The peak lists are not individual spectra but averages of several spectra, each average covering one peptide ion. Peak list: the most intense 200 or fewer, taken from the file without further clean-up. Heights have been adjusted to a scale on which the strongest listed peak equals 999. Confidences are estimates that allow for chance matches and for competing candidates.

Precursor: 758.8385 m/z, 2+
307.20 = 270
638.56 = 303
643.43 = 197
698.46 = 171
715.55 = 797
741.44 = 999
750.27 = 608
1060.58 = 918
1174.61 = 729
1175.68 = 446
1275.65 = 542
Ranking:
* GPSTNSNLDTDHMK, tentative, 60%
What each peak is: 1060.58 [y9+]; 1174.61 [y10+]; 1275.65 [y11+]; 638.56 [y11++]; 750.27 [p-H2O++]; 1175.68 [y10+ isotope]

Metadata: Source organism: Zea mays. Which fragmentation method? HCD. The fragment scans are low resolution (about ±0.5 m/z).